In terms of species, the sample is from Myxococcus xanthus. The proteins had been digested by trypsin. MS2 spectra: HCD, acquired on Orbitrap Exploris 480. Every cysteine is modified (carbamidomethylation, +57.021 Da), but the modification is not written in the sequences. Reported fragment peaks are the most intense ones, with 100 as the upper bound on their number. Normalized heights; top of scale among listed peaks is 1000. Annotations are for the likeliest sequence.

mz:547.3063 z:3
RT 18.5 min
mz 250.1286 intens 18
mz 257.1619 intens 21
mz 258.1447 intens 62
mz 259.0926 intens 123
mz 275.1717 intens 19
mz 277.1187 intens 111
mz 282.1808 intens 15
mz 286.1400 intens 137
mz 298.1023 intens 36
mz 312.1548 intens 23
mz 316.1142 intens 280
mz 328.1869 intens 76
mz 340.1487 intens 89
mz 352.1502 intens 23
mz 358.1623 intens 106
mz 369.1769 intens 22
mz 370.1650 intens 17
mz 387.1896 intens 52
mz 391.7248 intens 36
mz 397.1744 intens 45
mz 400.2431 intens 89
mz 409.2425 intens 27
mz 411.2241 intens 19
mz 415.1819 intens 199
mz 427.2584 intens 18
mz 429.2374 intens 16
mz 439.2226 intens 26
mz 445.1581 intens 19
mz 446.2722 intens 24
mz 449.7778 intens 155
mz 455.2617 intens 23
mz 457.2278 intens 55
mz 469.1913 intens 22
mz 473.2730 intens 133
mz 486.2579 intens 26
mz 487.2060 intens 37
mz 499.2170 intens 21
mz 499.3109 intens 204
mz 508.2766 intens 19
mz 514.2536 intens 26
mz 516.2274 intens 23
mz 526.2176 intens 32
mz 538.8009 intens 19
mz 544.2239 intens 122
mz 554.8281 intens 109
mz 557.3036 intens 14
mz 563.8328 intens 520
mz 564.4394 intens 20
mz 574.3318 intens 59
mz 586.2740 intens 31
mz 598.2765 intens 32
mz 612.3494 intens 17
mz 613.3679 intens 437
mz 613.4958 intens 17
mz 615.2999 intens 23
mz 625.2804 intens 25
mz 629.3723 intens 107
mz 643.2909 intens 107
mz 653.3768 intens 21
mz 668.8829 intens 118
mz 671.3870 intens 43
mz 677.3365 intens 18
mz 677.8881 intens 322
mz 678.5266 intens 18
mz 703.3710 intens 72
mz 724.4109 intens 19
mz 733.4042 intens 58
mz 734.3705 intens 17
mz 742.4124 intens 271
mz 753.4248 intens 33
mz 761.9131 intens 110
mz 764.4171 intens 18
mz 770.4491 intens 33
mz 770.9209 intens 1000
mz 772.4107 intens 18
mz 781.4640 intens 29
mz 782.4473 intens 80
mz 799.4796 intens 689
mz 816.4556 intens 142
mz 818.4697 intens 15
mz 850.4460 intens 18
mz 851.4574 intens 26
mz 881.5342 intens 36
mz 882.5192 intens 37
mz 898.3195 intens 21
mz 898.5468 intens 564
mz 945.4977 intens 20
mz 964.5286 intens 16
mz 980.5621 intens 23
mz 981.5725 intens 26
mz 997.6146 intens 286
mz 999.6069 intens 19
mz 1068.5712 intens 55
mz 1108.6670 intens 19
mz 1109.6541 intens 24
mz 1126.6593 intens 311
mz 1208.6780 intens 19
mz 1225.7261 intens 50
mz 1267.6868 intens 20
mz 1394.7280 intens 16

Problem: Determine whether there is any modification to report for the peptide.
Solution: No, there is none to report.

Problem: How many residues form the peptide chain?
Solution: The peptide has 15 residues.

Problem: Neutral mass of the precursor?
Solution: 1638.897 Da; that is (m/z − 1.00728) times 3.

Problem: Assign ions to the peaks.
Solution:
ion	m/z
y2	275.1717
y4	473.2730
y5	629.3723
y7	799.4796
y7^2	400.2431
y8	898.5468
y8^2	449.7778
y9	997.6146
y9^2	499.3109
y10	1126.6593
y10^2	563.8328
y11	1225.7261
y11^2	613.3679
y12^2	677.8881
y13^2	742.4124
y14^2	770.9209
b3	286.1400
b4	415.1819
b5	514.2536
b6	643.2909
y2-18	257.1619
y4-18	455.2617
y5-17	612.3494
y7-18	781.4640
y7-17	782.4473
y10-18^2	554.8281
y12-18^2	668.8829
y13-18^2	733.4042
y14-18^2	761.9131
b4-18	397.1744
b6-18	625.2804
a3	258.1447
a4	387.1896
a5	486.2579
a6	615.2999
internal EE	259.0926
internal GEE-18	298.1023
internal GEE	316.1142
internal VEV	328.1869
internal EEV-18	340.1487
internal EEV	358.1623
internal VEVV	427.2584
internal EVEV	457.2278
internal EEVE	487.2060

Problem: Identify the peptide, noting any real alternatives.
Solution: VGEEVEVVGLRPTQK - 99%
Another precursor seems to contribute: FELEQATVR (2+, m/z 546.79): b2 277.1187, y4 446.2722, y5 574.3318, y6 703.3710, y7 816.4556, y8 945.4977